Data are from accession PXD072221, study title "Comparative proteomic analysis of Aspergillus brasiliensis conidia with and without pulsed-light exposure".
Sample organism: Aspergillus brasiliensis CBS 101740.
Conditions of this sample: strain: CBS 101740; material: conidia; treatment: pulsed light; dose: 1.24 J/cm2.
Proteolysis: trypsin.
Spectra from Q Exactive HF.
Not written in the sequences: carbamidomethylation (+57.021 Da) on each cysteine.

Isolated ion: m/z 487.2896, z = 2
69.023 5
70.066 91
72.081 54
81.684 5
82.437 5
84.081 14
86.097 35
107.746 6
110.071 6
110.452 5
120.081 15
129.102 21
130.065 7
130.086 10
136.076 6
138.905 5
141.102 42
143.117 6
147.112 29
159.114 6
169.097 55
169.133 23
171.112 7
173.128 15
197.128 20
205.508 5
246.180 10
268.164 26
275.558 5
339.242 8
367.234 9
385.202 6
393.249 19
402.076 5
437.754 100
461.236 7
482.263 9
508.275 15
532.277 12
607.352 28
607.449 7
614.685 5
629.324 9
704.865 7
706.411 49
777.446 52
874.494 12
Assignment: VPAVVDFVK (prob. 99%)
PTMs: none
Theoretical neutral mass: 972.5644 Da
Error: +0.2 ppm
Matched intensity: 81%
Source protein: Probable endonuclease LCL3 (ASPBRDRAFT_124683, A0A1L9ULF2)
Residues: 487-495
Taxon: Aspergillus brasiliensis
Observed mass: 972.565 Da
Residues the ladder does not order: none
Ion assignments:
69.023 5 unknown
70.066 91 imm. P
72.081 54 imm. V
81.684 5 unknown
82.437 5 unknown
84.081 14 imm. K-NH3
86.097 35 unknown
107.746 6 unknown
110.071 6 unknown
110.452 5 unknown
120.081 15 imm. F
129.102 21 y1-H2O+
130.065 7 unknown
130.086 10 y1-NH3+
136.076 6 unknown
138.905 5 unknown
141.102 42 PA-CO internal
143.117 6 AV-CO internal
147.112 29 y1+
159.114 6 unknown
169.097 55 PA internal
169.133 23 a2+
171.112 7 AV internal
173.128 15 unknown
197.128 20 b2+
205.508 5 unknown
246.180 10 y2+
268.164 26 b3+
275.558 5 unknown
339.242 8 unknown
367.234 9 b4+
385.202 6 unknown
393.249 19 y3+
402.076 5 unknown
437.754 100 y8++
461.236 7 VVDF internal
482.263 9 unknown
508.275 15 y4+
532.277 12 unknown
607.352 28 y5+
607.449 7 unknown
614.685 5 unknown
629.324 9 PAVVDF internal
704.865 7 unknown
706.411 49 y6+
777.446 52 y7+
874.494 12 y8+